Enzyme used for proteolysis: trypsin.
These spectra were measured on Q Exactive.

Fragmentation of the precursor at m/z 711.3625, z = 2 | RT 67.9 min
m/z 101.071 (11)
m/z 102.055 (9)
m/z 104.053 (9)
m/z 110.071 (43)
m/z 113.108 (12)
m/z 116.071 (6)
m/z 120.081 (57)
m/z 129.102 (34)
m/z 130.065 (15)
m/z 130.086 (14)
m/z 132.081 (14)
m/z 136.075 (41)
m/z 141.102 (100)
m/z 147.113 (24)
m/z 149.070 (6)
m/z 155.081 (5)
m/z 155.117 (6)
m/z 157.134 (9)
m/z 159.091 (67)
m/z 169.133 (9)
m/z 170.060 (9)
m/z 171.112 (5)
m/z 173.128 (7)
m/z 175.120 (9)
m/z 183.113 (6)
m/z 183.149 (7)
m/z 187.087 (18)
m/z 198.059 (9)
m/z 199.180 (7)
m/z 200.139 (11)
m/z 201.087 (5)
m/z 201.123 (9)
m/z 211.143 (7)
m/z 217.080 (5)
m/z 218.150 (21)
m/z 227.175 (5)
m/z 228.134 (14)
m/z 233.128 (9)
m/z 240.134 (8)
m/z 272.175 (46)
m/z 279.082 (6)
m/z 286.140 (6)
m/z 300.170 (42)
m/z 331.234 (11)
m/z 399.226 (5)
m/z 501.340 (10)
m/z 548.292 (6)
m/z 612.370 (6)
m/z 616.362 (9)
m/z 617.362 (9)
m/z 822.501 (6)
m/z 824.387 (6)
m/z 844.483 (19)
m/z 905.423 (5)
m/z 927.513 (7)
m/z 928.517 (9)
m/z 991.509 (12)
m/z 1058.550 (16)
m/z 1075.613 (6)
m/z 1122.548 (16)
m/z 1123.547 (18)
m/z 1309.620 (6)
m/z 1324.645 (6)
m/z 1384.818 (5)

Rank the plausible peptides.
IWMM[Oxidation]DIDGLLAK
How sure: confident

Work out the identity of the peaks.
y1 = 147.113, y2 = 218.150, y3 = 331.234, y5 = 501.340, y6 = 616.362, y8 = 844.483, y9 = 991.509, y10 = 1122.548, b2 = 300.170, y1-H2O = 129.102, y1-NH3 = 130.086, y2-H2O = 200.139, y2-NH3 = 201.123, y9-CH4SO = 927.513, y10-CH4SO = 1058.550, a2 = 272.175, internal IDG = 286.140, internal IDGL = 399.226, M immonium = 104.053, W immonium = 159.091, y10 13C = 1123.547

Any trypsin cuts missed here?
It has none.

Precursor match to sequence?
The mass error is +0.7 ppm, as the calculated m/z is 711.3620.

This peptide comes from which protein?
Malic enzyme (LOC103519081, A0A3Q0JD10), residues 37 to 48.

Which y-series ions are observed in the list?
y1, y2, y3, y5, y6, y8, y9 and y10.